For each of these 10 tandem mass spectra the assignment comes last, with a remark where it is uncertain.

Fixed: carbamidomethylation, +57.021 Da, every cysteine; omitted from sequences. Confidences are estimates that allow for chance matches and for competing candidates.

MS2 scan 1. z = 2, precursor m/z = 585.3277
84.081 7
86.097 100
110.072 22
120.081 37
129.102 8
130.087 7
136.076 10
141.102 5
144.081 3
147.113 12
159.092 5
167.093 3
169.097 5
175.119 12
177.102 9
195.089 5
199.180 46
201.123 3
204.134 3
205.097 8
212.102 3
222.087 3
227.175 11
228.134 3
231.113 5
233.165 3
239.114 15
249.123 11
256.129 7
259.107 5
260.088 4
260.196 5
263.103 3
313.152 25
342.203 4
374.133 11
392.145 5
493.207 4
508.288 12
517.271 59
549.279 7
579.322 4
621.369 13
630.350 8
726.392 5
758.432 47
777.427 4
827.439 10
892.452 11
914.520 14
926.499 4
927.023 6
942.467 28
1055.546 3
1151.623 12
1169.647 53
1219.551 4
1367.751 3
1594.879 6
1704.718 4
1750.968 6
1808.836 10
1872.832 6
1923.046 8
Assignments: 86.097 -> immonium L/I | 110.072 -> immonium H | 120.081 -> immonium F | 175.119 -> y1 | 228.134 -> a2 | 256.129 -> b2 | 313.152 -> b3 | 508.288 -> y4 | 549.279 -> b5 | 621.369 -> y5 | 758.432 -> y6 | 914.520 -> y8 | 1169.647 -> prec
Best candidate: [+27.9949]-NLGVHISFVR, probability 0.80 or none of these, probability 0.20
Measured neutral mass: 1168.641 Da

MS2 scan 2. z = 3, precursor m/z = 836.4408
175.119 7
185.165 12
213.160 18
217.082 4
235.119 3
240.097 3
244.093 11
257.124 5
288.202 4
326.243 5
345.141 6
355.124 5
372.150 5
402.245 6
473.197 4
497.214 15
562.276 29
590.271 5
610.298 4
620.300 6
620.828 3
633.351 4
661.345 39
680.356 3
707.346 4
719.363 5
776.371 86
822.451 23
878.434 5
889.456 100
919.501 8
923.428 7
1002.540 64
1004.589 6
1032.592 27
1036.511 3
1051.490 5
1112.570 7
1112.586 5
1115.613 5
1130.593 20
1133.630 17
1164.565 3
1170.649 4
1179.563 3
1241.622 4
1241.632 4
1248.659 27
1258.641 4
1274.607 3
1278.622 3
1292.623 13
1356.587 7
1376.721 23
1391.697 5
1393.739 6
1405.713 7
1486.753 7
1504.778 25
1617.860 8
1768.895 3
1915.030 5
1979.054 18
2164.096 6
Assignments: 175.119 -> y1 | 185.165 -> a2 | 213.160 -> b2 | 217.082 -> internal TD | 235.119 -> internal PH | 244.093 -> internal DQ | 257.124 -> internal QQ | 288.202 -> y2 | 326.243 -> b3 | 345.141 -> internal TDQ | 372.150 -> internal DQQ | 402.245 -> y3 | 473.197 -> internal TDQQ | 497.214 -> internal PHFD | 562.276 -> y4 | 620.828 -> y10-H2O++ | 661.345 -> y5 | 680.356 -> b12-NH3++ | 707.346 -> internal PHFDPL | 776.371 -> y6 | 822.451 -> b7 | 889.456 -> y7 | 919.501 -> b8 | 1002.540 -> y8 | 1004.589 -> a9 | 1032.592 -> b9 | 1112.586 -> y9-H2O | 1130.593 -> y9 | 1133.630 -> b10 | 1241.632 -> y10-NH3 | 1248.659 -> b11 | 1376.721 -> b12 | 1504.778 -> b13 | 1617.860 -> b14
Best candidate: VLLPHFDPLTDQQLLDVCNLR at M+1, probability 0.99
Molecular formula: C112H180N30O33S
Theoretical neutral mass: 2505.3050 Da
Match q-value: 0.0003
Measured neutral mass: 2506.301 Da (M+1 peak)
Residues whose order the peaks leave open: V1-L2, P4-D7

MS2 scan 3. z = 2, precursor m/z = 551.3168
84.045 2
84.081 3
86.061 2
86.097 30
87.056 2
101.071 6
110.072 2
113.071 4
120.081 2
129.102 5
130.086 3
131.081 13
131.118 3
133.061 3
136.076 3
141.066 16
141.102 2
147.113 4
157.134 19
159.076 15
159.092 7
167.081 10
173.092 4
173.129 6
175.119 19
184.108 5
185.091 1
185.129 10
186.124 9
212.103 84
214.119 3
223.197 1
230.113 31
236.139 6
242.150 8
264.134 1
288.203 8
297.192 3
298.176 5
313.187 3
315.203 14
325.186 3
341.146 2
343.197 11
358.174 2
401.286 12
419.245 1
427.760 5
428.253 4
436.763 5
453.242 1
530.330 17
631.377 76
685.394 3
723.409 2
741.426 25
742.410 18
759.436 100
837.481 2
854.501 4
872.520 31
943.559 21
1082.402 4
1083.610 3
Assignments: 84.045 -> immonium E-H2O | 86.097 -> immonium L/I | 101.071 -> immonium Q | 131.081 -> a2 | 141.066 -> b2-H2O | 157.134 -> internal AL-CO | 159.076 -> b2 | 173.092 -> internal TA | 175.119 -> y1 | 185.129 -> internal AL | 212.103 -> b3-H2O | 230.113 -> b3 | 242.150 -> internal LQ | 288.203 -> y2 | 313.187 -> internal ALQ | 315.203 -> a4 | 325.186 -> b4-H2O | 343.197 -> b4 | 401.286 -> y3 | 427.760 -> y7-H2O++ | 428.253 -> y7-NH3++ | 436.763 -> y7++ | 453.242 -> b5-H2O | 530.330 -> y4 | 631.377 -> y5 | 741.426 -> y6-H2O | 742.410 -> y6-NH3 | 759.436 -> y6 | 854.501 -> y7-H2O | 872.520 -> y7 | 943.559 -> y8
Best candidate: GTALQTELIR, probability 0.99
Molecular formula: C47H84N14O16
Theoretical neutral mass: 1100.6190 Da
Precursor mass error: +0.1 ppm
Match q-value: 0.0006
Measured neutral mass: 1100.619 Da
Residues whose order the peaks leave open: G1-T2

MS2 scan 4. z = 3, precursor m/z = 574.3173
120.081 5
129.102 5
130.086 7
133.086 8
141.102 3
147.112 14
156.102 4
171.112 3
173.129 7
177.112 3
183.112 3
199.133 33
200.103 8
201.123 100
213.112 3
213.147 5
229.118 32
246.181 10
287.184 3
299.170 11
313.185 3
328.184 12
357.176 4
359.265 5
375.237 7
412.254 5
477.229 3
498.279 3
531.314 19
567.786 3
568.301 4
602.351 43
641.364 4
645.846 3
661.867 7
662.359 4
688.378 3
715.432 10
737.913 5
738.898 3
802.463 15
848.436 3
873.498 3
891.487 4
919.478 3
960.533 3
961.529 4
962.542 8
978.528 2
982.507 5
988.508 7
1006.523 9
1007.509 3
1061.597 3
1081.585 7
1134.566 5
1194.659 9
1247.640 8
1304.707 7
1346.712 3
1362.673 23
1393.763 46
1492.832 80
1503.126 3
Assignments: none
Best candidate: unassigned
Measured neutral mass: 1719.930 Da

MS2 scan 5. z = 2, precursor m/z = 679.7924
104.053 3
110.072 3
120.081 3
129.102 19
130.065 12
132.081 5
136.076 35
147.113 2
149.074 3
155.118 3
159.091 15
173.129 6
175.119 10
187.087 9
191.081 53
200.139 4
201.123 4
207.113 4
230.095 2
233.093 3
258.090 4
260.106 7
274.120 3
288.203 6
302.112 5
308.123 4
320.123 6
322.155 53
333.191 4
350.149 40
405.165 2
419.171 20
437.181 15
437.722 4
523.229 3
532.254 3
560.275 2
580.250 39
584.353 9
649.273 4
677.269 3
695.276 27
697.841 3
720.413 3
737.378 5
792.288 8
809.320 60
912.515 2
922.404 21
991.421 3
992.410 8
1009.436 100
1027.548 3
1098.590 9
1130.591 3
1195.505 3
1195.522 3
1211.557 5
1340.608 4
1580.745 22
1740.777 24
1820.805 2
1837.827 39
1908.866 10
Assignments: 136.076 -> immonium Y | 159.091 -> immonium W | 173.129 -> internal SI-CO | 175.119 -> y1 | 201.123 -> internal SI | 274.120 -> internal WS | 322.155 -> a2 | 350.149 -> b2 | 405.165 -> y7++ | 419.171 -> b3-H2O | 437.181 -> b3 | 523.229 -> y4 | 532.254 -> b4-H2O | 580.250 -> y5 | 677.269 -> y6-H2O | 695.276 -> y6 | 792.288 -> y7-NH3 | 809.320 -> y7 | 922.404 -> y8 | 991.421 -> y9-H2O | 992.410 -> y9-NH3 | 1009.436 -> y9 | 1195.522 -> y10
Best candidate: YWSINN[+0.9840]GSCTR, probability 0.99
Molecular formula: C57H83N17O20S
Theoretical neutral mass: 1357.5721 Da
Precursor mass error: -1.4 ppm
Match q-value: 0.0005
Measured neutral mass: 1357.570 Da
Residues whose order the peaks leave open: S8-T10

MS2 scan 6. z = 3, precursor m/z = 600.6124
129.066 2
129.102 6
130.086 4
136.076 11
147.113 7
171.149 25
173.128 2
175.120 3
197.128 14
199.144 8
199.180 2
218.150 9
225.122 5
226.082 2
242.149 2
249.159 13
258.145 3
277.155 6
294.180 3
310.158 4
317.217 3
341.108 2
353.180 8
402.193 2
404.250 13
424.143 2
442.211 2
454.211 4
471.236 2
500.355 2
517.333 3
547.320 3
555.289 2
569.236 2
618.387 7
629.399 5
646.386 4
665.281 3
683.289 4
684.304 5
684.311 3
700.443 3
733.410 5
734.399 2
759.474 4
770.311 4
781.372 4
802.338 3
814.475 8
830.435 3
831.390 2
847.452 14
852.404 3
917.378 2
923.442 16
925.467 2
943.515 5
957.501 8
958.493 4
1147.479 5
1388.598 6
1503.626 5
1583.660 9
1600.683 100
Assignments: 129.102 -> y1-H2O | 130.086 -> y1-NH3 | 147.113 -> y1 | 171.149 -> a2 | 197.128 -> internal VP | 199.144 -> b2 | 277.155 -> y2-NH3 | 294.180 -> y2 | 454.211 -> y3 | 569.236 -> y4 | 684.311 -> internal PDRWE | 770.311 -> y6 | 917.378 -> y7 | 1388.598 -> y10 | 1503.626 -> y11 | 1583.660 -> y12-NH3 | 1600.683 -> y12
Best candidate: VVPDRWEFSNDCFK at M+1, probability 0.99
Molecular formula: C81H115N21O24S
Theoretical neutral mass: 1797.8145 Da
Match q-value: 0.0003
Measured neutral mass: 1798.815 Da (M+1 peak)
Residues whose order the peaks leave open: R5-E7, S9-N10

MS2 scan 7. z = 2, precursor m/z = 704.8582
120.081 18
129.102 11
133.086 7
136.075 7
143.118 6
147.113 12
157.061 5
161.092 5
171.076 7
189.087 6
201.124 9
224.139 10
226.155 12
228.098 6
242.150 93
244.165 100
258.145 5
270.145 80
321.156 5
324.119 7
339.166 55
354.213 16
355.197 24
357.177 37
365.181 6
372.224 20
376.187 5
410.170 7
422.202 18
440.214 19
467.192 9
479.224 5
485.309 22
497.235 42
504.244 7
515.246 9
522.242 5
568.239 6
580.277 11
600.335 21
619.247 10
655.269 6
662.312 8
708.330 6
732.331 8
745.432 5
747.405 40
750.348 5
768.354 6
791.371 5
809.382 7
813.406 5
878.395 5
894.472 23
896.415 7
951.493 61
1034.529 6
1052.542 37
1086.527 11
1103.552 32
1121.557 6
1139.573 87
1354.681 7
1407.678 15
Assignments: 120.081 -> immonium F | 129.102 -> y1-H2O | 147.113 -> y1 | 157.061 -> b2 | 161.092 -> internal ST-CO | 171.076 -> internal ST-H2O | 189.087 -> internal ST | 201.124 -> internal IS | 226.155 -> y2-H2O | 242.150 -> a3 | 244.165 -> y2 | 258.145 -> internal GIS | 270.145 -> b3 | 339.166 -> b4-H2O | 354.213 -> y3-H2O | 355.197 -> y3-NH3 | 357.177 -> b4 | 372.224 -> y3 | 376.187 -> internal FDL | 410.170 -> internal FFD | 440.214 -> b5-H2O | 467.192 -> internal GFFD | 485.309 -> y4 | 497.235 -> b6-H2O | 504.244 -> internal FDLQ | 515.246 -> b6 | 600.335 -> y5 | 662.312 -> b7 | 747.405 -> y6 | 791.371 -> b8-H2O | 809.382 -> b8 | 894.472 -> y7 | 951.493 -> y8 | 1034.529 -> y9-H2O | 1052.542 -> y9 | 1121.557 -> y10-H2O | 1139.573 -> y10
Best candidate: [+27.9949]-AGISTGFFDLQPK, probability 0.90
Molecular formula: C65H97N15O20
Theoretical neutral mass: 1407.7034 Da
Precursor mass error: -1.1 ppm
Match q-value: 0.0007
Measured neutral mass: 1407.702 Da
Residues whose order the peaks leave open: A1-G2

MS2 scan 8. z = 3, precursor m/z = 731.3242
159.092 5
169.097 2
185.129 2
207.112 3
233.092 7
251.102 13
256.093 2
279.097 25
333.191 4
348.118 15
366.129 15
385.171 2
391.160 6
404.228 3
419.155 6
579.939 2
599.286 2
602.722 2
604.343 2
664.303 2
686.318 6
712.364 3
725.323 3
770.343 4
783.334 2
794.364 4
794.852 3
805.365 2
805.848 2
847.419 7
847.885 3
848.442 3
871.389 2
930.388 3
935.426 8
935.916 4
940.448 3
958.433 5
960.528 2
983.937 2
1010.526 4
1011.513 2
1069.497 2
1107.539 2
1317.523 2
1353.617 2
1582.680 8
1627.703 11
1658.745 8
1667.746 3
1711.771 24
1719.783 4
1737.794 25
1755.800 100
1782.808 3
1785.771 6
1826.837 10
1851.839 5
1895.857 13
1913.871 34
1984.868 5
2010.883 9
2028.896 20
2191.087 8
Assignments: none
Best candidate: none found
Measured neutral mass: 2190.951 Da

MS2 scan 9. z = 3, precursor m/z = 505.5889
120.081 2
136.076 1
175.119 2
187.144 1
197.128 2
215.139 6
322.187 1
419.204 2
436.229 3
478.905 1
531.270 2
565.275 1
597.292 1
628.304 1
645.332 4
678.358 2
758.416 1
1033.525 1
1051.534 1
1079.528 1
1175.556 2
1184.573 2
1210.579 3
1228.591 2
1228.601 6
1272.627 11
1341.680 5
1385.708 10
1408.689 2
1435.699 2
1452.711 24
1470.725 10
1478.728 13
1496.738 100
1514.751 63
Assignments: none
Best candidate: no confident match
Measured neutral mass: 1513.745 Da

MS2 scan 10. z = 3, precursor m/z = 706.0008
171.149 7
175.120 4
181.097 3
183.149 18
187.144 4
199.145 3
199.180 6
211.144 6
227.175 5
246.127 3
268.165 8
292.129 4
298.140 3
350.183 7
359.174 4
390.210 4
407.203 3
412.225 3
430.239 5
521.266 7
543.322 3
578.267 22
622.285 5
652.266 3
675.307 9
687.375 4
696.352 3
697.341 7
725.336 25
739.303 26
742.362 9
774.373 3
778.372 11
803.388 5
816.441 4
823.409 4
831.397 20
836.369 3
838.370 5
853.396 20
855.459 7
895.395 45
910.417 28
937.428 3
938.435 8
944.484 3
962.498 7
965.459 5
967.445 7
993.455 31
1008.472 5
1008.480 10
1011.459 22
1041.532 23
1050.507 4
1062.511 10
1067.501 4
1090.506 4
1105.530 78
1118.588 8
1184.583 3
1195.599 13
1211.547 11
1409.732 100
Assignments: 175.120 -> y1 | 183.149 -> internal PI-CO | 211.144 -> internal PI | 268.165 -> internal PIG | 350.183 -> b3 | 390.210 -> y3 | 407.203 -> b4 | 578.267 -> b6 | 652.266 -> y5 | 675.307 -> y6-CH4SO | 697.341 -> a7 | 725.336 -> b7 | 739.303 -> y6 | 774.373 -> y7-CH4SO | 831.397 -> y8-CH4SO | 836.369 -> b8-NH3 | 838.370 -> y7 | 853.396 -> b8 | 895.395 -> y8 | 910.417 -> b9 | 944.484 -> y9-CH4SO | 993.455 -> b10-H2O | 1008.480 -> y9 | 1011.459 -> b10 | 1041.532 -> y10-CH4SO | 1090.506 -> b11-H2O | 1105.530 -> y10
Best candidate: [+27.9949]-AIHGGNFQGTPIGVSM[+15.9949]DNTR, probability 0.80 or none of these, probability 0.20
Measured neutral mass: 2114.981 Da

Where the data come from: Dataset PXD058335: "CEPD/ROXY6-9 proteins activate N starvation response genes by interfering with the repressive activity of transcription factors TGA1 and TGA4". Species sampled: Arabidopsis thaliana. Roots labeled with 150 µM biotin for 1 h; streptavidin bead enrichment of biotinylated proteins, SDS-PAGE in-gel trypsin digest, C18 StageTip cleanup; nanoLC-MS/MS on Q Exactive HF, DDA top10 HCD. The protease used was trypsin. Note that the instrument was Q Exactive HF. Peaks come from MaxQuant's processed lists, in which most multiply charged fragments are given as 1+.